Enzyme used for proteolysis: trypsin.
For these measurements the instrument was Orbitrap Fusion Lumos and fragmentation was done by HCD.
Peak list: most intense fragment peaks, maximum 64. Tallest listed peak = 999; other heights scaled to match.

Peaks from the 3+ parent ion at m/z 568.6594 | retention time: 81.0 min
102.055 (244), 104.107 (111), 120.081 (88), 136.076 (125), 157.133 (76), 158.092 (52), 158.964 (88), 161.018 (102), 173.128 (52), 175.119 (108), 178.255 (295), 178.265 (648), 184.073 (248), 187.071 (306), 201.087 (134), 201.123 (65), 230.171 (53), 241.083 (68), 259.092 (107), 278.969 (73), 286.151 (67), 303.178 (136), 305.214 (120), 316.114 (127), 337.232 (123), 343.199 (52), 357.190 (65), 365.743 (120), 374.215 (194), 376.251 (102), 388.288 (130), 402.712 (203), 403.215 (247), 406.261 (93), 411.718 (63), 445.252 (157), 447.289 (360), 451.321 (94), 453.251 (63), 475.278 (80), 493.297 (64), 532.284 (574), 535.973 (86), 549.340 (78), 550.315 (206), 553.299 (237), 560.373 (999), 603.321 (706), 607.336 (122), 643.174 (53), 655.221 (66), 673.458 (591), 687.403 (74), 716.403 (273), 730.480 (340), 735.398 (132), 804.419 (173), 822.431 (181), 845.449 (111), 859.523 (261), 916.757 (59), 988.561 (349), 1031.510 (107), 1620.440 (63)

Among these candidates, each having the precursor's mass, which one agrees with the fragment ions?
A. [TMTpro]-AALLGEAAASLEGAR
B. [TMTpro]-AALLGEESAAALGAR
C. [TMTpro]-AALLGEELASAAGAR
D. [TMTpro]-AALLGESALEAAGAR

C fits best. Number of matched b and y ions: 10 for A, 12 for B, 16 for C and 12 for D.

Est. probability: 99%
Matched peaks: [(102.055, "E immonium"), (158.092, "y1-NH3"), (175.119, "y1"), (187.071, "int GE"), (241.083, "int EE-H2O"), (259.092, "int EE"), (286.151, "y3-NH3"), (303.178, "y3"), (305.214, "tag ion"), (316.114, "int GEE"), (343.199, "int LASA"), (357.190, "y4-NH3"), (374.215, "y4"), (376.251, "b1"), (445.252, "y5"), (447.289, "b2"), (532.284, "y6"), (560.373, "b3"), (603.321, "y7"), (673.458, "b4"), (716.403, "y8"), (730.480, "b5"), (845.449, "y9"), (859.523, "b6"), (988.561, "b7"), (1031.510, "y11")]